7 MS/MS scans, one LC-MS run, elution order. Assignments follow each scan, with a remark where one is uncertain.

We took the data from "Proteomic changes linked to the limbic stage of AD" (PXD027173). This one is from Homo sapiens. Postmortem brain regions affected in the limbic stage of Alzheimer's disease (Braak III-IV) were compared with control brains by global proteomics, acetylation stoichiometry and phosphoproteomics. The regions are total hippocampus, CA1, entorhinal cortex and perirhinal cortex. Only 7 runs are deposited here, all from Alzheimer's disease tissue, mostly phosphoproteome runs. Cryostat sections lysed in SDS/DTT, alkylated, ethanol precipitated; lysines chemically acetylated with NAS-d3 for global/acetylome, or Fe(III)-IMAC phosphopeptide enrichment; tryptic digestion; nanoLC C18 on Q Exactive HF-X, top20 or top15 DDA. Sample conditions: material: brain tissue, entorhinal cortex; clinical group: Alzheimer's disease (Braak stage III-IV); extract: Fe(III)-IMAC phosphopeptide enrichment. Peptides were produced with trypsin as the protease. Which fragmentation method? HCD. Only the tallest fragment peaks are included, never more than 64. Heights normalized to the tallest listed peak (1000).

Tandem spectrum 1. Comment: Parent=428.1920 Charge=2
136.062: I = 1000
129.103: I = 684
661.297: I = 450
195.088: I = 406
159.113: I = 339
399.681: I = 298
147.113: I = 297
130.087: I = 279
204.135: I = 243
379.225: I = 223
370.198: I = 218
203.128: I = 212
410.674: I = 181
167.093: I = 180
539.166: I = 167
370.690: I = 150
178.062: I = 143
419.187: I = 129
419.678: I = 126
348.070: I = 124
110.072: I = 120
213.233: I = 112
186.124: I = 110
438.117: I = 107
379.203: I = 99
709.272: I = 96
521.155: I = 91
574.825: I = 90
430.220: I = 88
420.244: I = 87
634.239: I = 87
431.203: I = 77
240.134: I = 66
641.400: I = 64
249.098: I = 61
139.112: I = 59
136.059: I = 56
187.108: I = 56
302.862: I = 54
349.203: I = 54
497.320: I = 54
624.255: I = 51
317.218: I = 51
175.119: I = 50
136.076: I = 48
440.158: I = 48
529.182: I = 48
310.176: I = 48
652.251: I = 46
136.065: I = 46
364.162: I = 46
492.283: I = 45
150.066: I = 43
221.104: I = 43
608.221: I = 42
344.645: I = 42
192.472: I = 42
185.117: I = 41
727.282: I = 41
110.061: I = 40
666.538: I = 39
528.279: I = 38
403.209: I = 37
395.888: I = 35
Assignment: GHY(ph)TIGK
Certainty: 99%
Theoretical neutral mass: 854.3688 Da; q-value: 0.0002; Measured neutral mass: 854.369 Da
Identified fragments:
136.062: I = 1000 unassigned
129.103: I = 684 y1-H2O
661.297: I = 450 y5
195.088: I = 406 b2
159.113: I = 339 unassigned
399.681: I = 298 y6²⁺
147.113: I = 297 y1
130.087: I = 279 y1-NH3
204.135: I = 243 y2
379.225: I = 223 unassigned
370.198: I = 218 unassigned
203.128: I = 212 unassigned
410.674: I = 181 unassigned
167.093: I = 180 a2
539.166: I = 167 b4
370.690: I = 150 unassigned
178.062: I = 143 unassigned
419.187: I = 129 p-H2O²⁺
419.678: I = 126 p-NH3²⁺
348.070: I = 124 unassigned
110.072: I = 120 imm H
213.233: I = 112 unassigned
186.124: I = 110 y2-H2O
438.117: I = 107 b3
379.203: I = 99 p-H3PO4²⁺
709.272: I = 96 b6
521.155: I = 91 b4-H2O
574.825: I = 90 unassigned
430.220: I = 88 unassigned
420.244: I = 87 unassigned
634.239: I = 87 b5-H2O
431.203: I = 77 unassigned
240.134: I = 66 unassigned
641.400: I = 64 unassigned
249.098: I = 61 unassigned
139.112: I = 59 unassigned
136.059: I = 56 unassigned
187.108: I = 56 y2-NH3
302.862: I = 54 unassigned
349.203: I = 54 unassigned
497.320: I = 54 unassigned
624.255: I = 51 a5
317.218: I = 51 y3
175.119: I = 50 unassigned
136.076: I = 48 imm Y
440.158: I = 48 unassigned
529.182: I = 48 unassigned
310.176: I = 48 unassigned
652.251: I = 46 b5
136.065: I = 46 unassigned
364.162: I = 46 unassigned
492.283: I = 45 unassigned
150.066: I = 43 unassigned
221.104: I = 43 unassigned
608.221: I = 42 unassigned
344.645: I = 42 unassigned
192.472: I = 42 unassigned
185.117: I = 41 unassigned
727.282: I = 41 unassigned
110.061: I = 40 unassigned
666.538: I = 39 unassigned
528.279: I = 38 unassigned
403.209: I = 37 unassigned
395.888: I = 35 unassigned

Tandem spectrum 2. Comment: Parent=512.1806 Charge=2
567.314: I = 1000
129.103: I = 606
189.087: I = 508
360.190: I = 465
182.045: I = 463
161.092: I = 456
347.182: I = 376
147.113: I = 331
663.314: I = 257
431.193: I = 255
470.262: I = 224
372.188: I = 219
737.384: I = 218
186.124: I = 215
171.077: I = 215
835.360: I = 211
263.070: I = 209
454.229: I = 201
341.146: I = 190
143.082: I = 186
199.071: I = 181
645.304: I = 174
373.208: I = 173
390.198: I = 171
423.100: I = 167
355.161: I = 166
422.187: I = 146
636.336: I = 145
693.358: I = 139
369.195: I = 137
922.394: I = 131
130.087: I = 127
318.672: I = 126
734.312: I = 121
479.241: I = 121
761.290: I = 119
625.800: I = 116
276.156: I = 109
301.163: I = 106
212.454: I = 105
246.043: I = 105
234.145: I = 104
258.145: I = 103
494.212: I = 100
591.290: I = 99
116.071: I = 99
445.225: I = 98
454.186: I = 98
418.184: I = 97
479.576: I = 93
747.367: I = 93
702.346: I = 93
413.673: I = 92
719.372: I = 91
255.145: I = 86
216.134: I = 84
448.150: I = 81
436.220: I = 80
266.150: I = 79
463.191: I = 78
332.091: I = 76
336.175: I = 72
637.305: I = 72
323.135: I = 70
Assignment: DM(ox)C(cam)LS(ph)SSK
Certainty: 60%
Also possible: DM(ox)C(cam)LSS(ph)SK, 30%; something else, 10%
Localization is not certain.
Measured neutral mass: 1022.347 Da
Identified fragments (best match):
567.314: I = 1000 unassigned
129.103: I = 606 y1-H2O
189.087: I = 508 unassigned
360.190: I = 465 unassigned
182.045: I = 463 unassigned
161.092: I = 456 unassigned
347.182: I = 376 unassigned
147.113: I = 331 y1
663.314: I = 257 y6-H3PO4
431.193: I = 255 unassigned
470.262: I = 224 unassigned
372.188: I = 219 unassigned
737.384: I = 218 unassigned
186.124: I = 215 unassigned
171.077: I = 215 unassigned
835.360: I = 211 unassigned
263.070: I = 209 b2
454.229: I = 201 unassigned
341.146: I = 190 unassigned
143.082: I = 186 unassigned
199.071: I = 181 b2-CH4SO
645.304: I = 174 unassigned
373.208: I = 173 unassigned
390.198: I = 171 y4-H3PO4
423.100: I = 167 b3
355.161: I = 166 unassigned
422.187: I = 146 unassigned
636.336: I = 145 unassigned
693.358: I = 139 unassigned
369.195: I = 137 unassigned
922.394: I = 131 unassigned
130.087: I = 127 y1-NH3
318.672: I = 126 unassigned
734.312: I = 121 unassigned
479.241: I = 121 unassigned
761.290: I = 119 y6
625.800: I = 116 unassigned
276.156: I = 109 unassigned
301.163: I = 106 unassigned
212.454: I = 105 unassigned
246.043: I = 105 unassigned
234.145: I = 104 y2
258.145: I = 103 unassigned
494.212: I = 100 unassigned
591.290: I = 99 unassigned
116.071: I = 99 unassigned
445.225: I = 98 unassigned
454.186: I = 98 unassigned
418.184: I = 97 unassigned
479.576: I = 93 unassigned
747.367: I = 93 unassigned
702.346: I = 93 unassigned
413.673: I = 92 unassigned
719.372: I = 91 unassigned
255.145: I = 86 unassigned
216.134: I = 84 y2-H2O
448.150: I = 81 unassigned
436.220: I = 80 unassigned
266.150: I = 79 unassigned
463.191: I = 78 p-H3PO4²⁺
332.091: I = 76 unassigned
336.175: I = 72 unassigned
637.305: I = 72 unassigned
323.135: I = 70 unassigned

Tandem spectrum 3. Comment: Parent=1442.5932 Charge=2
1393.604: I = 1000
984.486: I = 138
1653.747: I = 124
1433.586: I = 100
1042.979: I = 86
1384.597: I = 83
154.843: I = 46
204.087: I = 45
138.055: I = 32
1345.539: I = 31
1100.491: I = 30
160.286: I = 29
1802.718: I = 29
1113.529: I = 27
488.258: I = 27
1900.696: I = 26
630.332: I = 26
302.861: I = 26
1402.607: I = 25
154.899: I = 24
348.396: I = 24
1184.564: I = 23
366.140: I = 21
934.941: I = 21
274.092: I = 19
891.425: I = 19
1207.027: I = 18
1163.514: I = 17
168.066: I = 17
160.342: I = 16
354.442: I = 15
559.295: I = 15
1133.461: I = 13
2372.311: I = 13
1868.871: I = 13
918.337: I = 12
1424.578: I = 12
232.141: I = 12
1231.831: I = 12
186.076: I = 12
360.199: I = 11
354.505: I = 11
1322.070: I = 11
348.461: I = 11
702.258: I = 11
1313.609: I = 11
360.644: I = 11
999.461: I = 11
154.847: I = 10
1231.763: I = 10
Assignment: (ac)-TTESGS(ph)DSESKPDQEAEPQEAAGAQGR
Certainty: 80%
Also possible: (ac)-TTES(ph)GSDSESKPDQEAEPQEAAGAQGR, 15%
Localization is not certain.
Measured neutral mass: 2883.172 Da
Identified fragments (best match):
1393.604: I = 1000 p-H3PO4²⁺
984.486: I = 138 y10
1653.747: I = 124 y16
1433.586: I = 100 p-H2O²⁺
1042.979: I = 86 y20²⁺
1384.597: I = 83 unassigned
154.843: I = 46 unassigned
204.087: I = 45 unassigned
138.055: I = 32 unassigned
1345.539: I = 31 b13-H3PO4
1100.491: I = 30 y21²⁺
160.286: I = 29 unassigned
1802.718: I = 29 b17-H3PO4
1113.529: I = 27 y11
488.258: I = 27 y5
1900.696: I = 26 b17
630.332: I = 26 y7
302.861: I = 26 unassigned
1402.607: I = 25 unassigned
154.899: I = 24 unassigned
348.396: I = 24 unassigned
1184.564: I = 23 y12
366.140: I = 21 unassigned
934.941: I = 21 y18²⁺
274.092: I = 19 unassigned
891.425: I = 19 y17²⁺
1207.027: I = 18 y24-H3PO4²⁺
1163.514: I = 17 y23-H3PO4²⁺
168.066: I = 17 unassigned
160.342: I = 16 unassigned
354.442: I = 15 unassigned
559.295: I = 15 y6
1133.461: I = 13 b11-H3PO4
2372.311: I = 13 unassigned
1868.871: I = 13 y18
918.337: I = 12 b9-H3PO4
1424.578: I = 12 unassigned
232.141: I = 12 y2
1231.831: I = 12 unassigned
186.076: I = 12 unassigned
360.199: I = 11 y3
354.505: I = 11 unassigned
1322.070: I = 11 y26-H3PO4²⁺
348.461: I = 11 unassigned
702.258: I = 11 b7-H3PO4
1313.609: I = 11 y13
360.644: I = 11 unassigned
999.461: I = 11 y19²⁺
154.847: I = 10 unassigned
1231.763: I = 10 unassigned

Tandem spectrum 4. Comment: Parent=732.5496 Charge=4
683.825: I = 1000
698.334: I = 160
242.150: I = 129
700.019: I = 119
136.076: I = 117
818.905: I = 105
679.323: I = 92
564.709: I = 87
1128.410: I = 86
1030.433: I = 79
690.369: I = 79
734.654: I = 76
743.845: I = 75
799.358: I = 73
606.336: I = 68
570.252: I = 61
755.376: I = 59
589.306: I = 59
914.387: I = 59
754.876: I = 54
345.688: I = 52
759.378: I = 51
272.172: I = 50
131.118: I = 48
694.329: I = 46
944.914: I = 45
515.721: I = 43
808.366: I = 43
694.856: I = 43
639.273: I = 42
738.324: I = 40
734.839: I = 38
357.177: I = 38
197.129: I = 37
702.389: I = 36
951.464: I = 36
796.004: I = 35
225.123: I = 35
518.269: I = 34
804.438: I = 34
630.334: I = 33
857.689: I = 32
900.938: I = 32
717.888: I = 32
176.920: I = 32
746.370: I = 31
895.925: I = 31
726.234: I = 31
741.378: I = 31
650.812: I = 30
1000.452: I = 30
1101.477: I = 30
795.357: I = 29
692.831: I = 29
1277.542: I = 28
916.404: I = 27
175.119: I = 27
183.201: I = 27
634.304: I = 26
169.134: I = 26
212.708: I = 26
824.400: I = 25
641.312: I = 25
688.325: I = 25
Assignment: LQDS(ph)SDPDTGSEEEGS(ph)SRLSPPHSPR
Certainty: 15%
Also possible: LQDS(ph)SDPDTGSEEEGSS(ph)RLSPPHSPR, 15%; LQDS(ph)SDPDTGSEEEGSSRLS(ph)PPHSPR, 15%; LQDSS(ph)DPDTGSEEEGS(ph)SRLSPPHSPR, 15%; something else, 40%
Localization is not certain.
Measured neutral mass: 2926.169 Da
Identified fragments (best match):
683.825: I = 1000 unassigned
698.334: I = 160 unassigned
242.150: I = 129 b2
700.019: I = 119 unassigned
136.076: I = 117 unassigned
818.905: I = 105 unassigned
679.323: I = 92 y12²⁺
564.709: I = 87 unassigned
1128.410: I = 86 unassigned
1030.433: I = 79 unassigned
690.369: I = 79 y6
734.654: I = 76 y20³⁺
743.845: I = 75 y13²⁺
799.358: I = 73 y14-H2O²⁺
606.336: I = 68 unassigned
570.252: I = 61 unassigned
755.376: I = 59 unassigned
589.306: I = 59 unassigned
914.387: I = 59 unassigned
754.876: I = 54 unassigned
345.688: I = 52 y6²⁺
759.378: I = 51 unassigned
272.172: I = 50 y2
131.118: I = 48 unassigned
694.329: I = 46 unassigned
944.914: I = 45 y17²⁺
515.721: I = 43 unassigned
808.366: I = 43 y14²⁺
694.856: I = 43 y13-H3PO4²⁺
639.273: I = 42 unassigned
738.324: I = 40 unassigned
734.839: I = 38 y13-H2O²⁺
357.177: I = 38 b3
197.129: I = 37 unassigned
702.389: I = 36 unassigned
951.464: I = 36 unassigned
796.004: I = 35 unassigned
225.123: I = 35 b2-NH3
518.269: I = 34 unassigned
804.438: I = 34 unassigned
630.334: I = 33 y12-H3PO4²⁺
857.689: I = 32 unassigned
900.938: I = 32 unassigned
717.888: I = 32 unassigned
176.920: I = 32 unassigned
746.370: I = 31 unassigned
895.925: I = 31 y17-H3PO4²⁺
726.234: I = 31 b6
741.378: I = 31 unassigned
650.812: I = 30 y11²⁺
1000.452: I = 30 unassigned
1101.477: I = 30 y20²⁺
795.357: I = 29 unassigned
692.831: I = 29 unassigned
1277.542: I = 28 unassigned
916.404: I = 27 y16²⁺
175.119: I = 27 y1
183.201: I = 27 unassigned
634.304: I = 26 unassigned
169.134: I = 26 unassigned
212.708: I = 26 unassigned
824.400: I = 25 unassigned
641.312: I = 25 unassigned
688.325: I = 25 unassigned

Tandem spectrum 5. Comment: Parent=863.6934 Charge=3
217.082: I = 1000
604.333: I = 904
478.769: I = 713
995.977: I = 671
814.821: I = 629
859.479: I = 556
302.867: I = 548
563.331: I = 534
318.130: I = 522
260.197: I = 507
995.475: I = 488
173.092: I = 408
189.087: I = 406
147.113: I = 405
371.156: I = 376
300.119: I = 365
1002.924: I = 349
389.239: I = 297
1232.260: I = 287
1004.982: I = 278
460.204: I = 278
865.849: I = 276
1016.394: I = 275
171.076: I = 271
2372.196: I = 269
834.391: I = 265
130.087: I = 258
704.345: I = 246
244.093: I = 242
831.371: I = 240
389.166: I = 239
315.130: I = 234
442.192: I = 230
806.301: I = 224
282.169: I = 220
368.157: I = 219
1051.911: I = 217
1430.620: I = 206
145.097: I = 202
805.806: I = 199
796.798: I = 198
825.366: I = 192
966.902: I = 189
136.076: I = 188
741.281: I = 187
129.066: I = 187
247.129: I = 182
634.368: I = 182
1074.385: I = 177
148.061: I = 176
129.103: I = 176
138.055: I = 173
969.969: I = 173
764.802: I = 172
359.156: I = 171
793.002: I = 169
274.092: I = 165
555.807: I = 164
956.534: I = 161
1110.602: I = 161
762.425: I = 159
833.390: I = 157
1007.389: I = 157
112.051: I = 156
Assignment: SS(ph)SAAS(ph)SDDEREPPGPPGAAPPPPR
Certainty: 30%
Also possible: S(ph)SSAAS(ph)SDDEREPPGPPGAAPPPPR, 30%; SSS(ph)AAS(ph)SDDEREPPGPPGAAPPPPR, 25%; something else, 15%
Localization is not certain.
Measured neutral mass: 2588.058 Da
Identified fragments (best match):
217.082: I = 1000 unassigned
604.333: I = 904 y13²⁺
478.769: I = 713 y10²⁺
995.977: I = 671 unassigned
814.821: I = 629 unassigned
859.479: I = 556 y9
302.867: I = 548 unassigned
563.331: I = 534 y5
318.130: I = 522 unassigned
260.197: I = 507 unassigned
995.475: I = 488 unassigned
173.092: I = 408 unassigned
189.087: I = 406 unassigned
147.113: I = 405 unassigned
371.156: I = 376 unassigned
300.119: I = 365 unassigned
1002.924: I = 349 unassigned
389.239: I = 297 unassigned
1232.260: I = 287 unassigned
1004.982: I = 278 unassigned
460.204: I = 278 unassigned
865.849: I = 276 unassigned
1016.394: I = 275 unassigned
171.076: I = 271 unassigned
2372.196: I = 269 unassigned
834.391: I = 265 unassigned
130.087: I = 258 unassigned
704.345: I = 246 unassigned
244.093: I = 242 b3-H3PO4
831.371: I = 240 unassigned
389.166: I = 239 unassigned
315.130: I = 234 b4-H3PO4
442.192: I = 230 unassigned
806.301: I = 224 unassigned
282.169: I = 220 y5²⁺
368.157: I = 219 unassigned
1051.911: I = 217 unassigned
1430.620: I = 206 unassigned
145.097: I = 202 unassigned
805.806: I = 199 unassigned
796.798: I = 198 unassigned
825.366: I = 192 unassigned
966.902: I = 189 unassigned
136.076: I = 188 unassigned
741.281: I = 187 unassigned
129.066: I = 187 unassigned
247.129: I = 182 unassigned
634.368: I = 182 y6
1074.385: I = 177 unassigned
148.061: I = 176 unassigned
129.103: I = 176 unassigned
138.055: I = 173 unassigned
969.969: I = 173 y19²⁺
764.802: I = 172 unassigned
359.156: I = 171 unassigned
793.002: I = 169 unassigned
274.092: I = 165 unassigned
555.807: I = 164 y12²⁺
956.534: I = 161 y10
1110.602: I = 161 y12
762.425: I = 159 y8
833.390: I = 157 unassigned
1007.389: I = 157 unassigned
112.051: I = 156 unassigned

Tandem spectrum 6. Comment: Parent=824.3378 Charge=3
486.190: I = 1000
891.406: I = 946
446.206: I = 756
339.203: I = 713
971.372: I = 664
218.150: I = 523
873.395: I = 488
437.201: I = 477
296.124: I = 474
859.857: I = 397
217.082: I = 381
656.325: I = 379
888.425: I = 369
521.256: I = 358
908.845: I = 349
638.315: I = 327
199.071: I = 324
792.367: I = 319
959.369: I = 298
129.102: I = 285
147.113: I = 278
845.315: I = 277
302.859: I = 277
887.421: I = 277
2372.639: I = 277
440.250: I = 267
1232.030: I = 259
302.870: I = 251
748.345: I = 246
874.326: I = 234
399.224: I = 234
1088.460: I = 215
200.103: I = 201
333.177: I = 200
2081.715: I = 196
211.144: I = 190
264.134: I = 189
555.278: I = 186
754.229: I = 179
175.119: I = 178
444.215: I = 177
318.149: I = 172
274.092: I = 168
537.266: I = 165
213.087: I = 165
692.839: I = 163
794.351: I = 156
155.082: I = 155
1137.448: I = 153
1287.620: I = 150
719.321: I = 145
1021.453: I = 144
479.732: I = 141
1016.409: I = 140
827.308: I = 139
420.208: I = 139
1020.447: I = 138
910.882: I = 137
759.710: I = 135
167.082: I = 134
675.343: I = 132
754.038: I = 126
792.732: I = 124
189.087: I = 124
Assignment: ESPLQTPTEDGSEEPGS(ph)ETSDAK
Certainty: 85%
Also possible: ESPLQTPTEDGS(ph)EEPGSETSDAK, 5%
Localization is not certain.
Theoretical neutral mass: 2469.9908 Da; Measured neutral mass: 2469.992 Da
Identified fragments (best match):
486.190: I = 1000 y9²⁺
891.406: I = 946 unassigned
446.206: I = 756 unassigned
339.203: I = 713 internal-PLQ
971.372: I = 664 y9
218.150: I = 523 y2
873.395: I = 488 y9-H3PO4
437.201: I = 477 y9-H3PO4²⁺
296.124: I = 474 b3-H2O
859.857: I = 397 unassigned
217.082: I = 381 b2
656.325: I = 379 b6
888.425: I = 369 unassigned
521.256: I = 358 y5
908.845: I = 349 unassigned
638.315: I = 327 b6-H2O
199.071: I = 324 b2-H2O
792.367: I = 319 unassigned
959.369: I = 298 unassigned
129.102: I = 285 y1-H2O
147.113: I = 278 y1
845.315: I = 277 unassigned
302.859: I = 277 unassigned
887.421: I = 277 unassigned
2372.639: I = 277 unassigned
440.250: I = 267 internal-PLQT
1232.030: I = 259 unassigned
302.870: I = 251 unassigned
748.345: I = 246 unassigned
874.326: I = 234 y8
399.224: I = 234 unassigned
1088.460: I = 215 unassigned
200.103: I = 201 unassigned
333.177: I = 200 y3
2081.715: I = 196 unassigned
211.144: I = 190 unassigned
264.134: I = 189 unassigned
555.278: I = 186 b5
754.229: I = 179 unassigned
175.119: I = 178 unassigned
444.215: I = 177 unassigned
318.149: I = 172 unassigned
274.092: I = 168 unassigned
537.266: I = 165 b5-H2O
213.087: I = 165 unassigned
692.839: I = 163 unassigned
794.351: I = 156 unassigned
155.082: I = 155 unassigned
1137.448: I = 153 unassigned
1287.620: I = 150 unassigned
719.321: I = 145 y7-H3PO4
1021.453: I = 144 unassigned
479.732: I = 141 unassigned
1016.409: I = 140 unassigned
827.308: I = 139 unassigned
420.208: I = 139 y4
1020.447: I = 138 unassigned
910.882: I = 137 unassigned
759.710: I = 135 unassigned
167.082: I = 134 unassigned
675.343: I = 132 unassigned
754.038: I = 126 unassigned
792.732: I = 124 unassigned
189.087: I = 124 a2

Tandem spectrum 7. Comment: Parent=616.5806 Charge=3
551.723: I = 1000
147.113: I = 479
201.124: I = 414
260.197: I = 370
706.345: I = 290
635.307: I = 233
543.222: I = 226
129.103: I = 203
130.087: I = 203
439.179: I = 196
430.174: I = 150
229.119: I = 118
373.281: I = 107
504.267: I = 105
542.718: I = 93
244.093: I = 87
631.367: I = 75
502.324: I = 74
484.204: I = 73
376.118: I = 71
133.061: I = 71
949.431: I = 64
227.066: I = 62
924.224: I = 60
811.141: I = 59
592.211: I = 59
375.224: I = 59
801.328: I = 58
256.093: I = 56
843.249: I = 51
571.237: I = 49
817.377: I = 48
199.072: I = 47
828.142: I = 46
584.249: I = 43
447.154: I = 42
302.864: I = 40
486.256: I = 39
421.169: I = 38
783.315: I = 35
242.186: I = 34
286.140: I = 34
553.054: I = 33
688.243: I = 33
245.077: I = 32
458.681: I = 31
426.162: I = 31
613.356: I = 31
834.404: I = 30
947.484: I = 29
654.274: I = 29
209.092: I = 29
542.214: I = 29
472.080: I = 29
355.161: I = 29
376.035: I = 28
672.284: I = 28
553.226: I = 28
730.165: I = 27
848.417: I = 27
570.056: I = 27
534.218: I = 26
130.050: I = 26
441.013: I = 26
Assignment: DIGS(ph)ESTEDQAMEDIK
Certainty: 60%
Also possible: DIGSES(ph)TEDQAMEDIK, 30%; DIGSEST(ph)EDQAMEDIK, 10%
Localization is not certain.
Measured neutral mass: 1846.720 Da
Identified fragments (best match):
551.723: I = 1000 unassigned
147.113: I = 479 y1
201.124: I = 414 a2
260.197: I = 370 y2
706.345: I = 290 y6
635.307: I = 233 y5
543.222: I = 226 unassigned
129.103: I = 203 y1-H2O
130.087: I = 203 y1-NH3
439.179: I = 196 unassigned
430.174: I = 150 unassigned
229.119: I = 118 b2
373.281: I = 107 unassigned
504.267: I = 105 y4
542.718: I = 93 unassigned
244.093: I = 87 internal-DQ
631.367: I = 75 unassigned
502.324: I = 74 unassigned
484.204: I = 73 b5-H3PO4
376.118: I = 71 internal-MED
133.061: I = 71 unassigned
949.431: I = 64 y8
227.066: I = 62 internal-ED-H2O
924.224: I = 60 unassigned
811.141: I = 59 unassigned
592.211: I = 59 unassigned
375.224: I = 59 y3
801.328: I = 58 b8-H3PO4
256.093: I = 56 unassigned
843.249: I = 51 unassigned
571.237: I = 49 b6-H3PO4
817.377: I = 48 y7-NH3
199.072: I = 47 unassigned
828.142: I = 46 unassigned
584.249: I = 43 unassigned
447.154: I = 42 internal-AMED
302.864: I = 40 unassigned
486.256: I = 39 y4-H2O
421.169: I = 38 unassigned
783.315: I = 35 unassigned
242.186: I = 34 y2-H2O
286.140: I = 34 b3
553.054: I = 33 unassigned
688.243: I = 33 unassigned
245.077: I = 32 internal-ED
458.681: I = 31 unassigned
426.162: I = 31 unassigned
613.356: I = 31 unassigned
834.404: I = 30 y7
947.484: I = 29 unassigned
654.274: I = 29 unassigned
209.092: I = 29 unassigned
542.214: I = 29 unassigned
472.080: I = 29 unassigned
355.161: I = 29 b4-H3PO4
376.035: I = 28 unassigned
672.284: I = 28 b7-H3PO4
553.226: I = 28 unassigned
730.165: I = 27 unassigned
848.417: I = 27 unassigned
570.056: I = 27 unassigned
534.218: I = 26 unassigned
130.050: I = 26 unassigned
441.013: I = 26 unassigned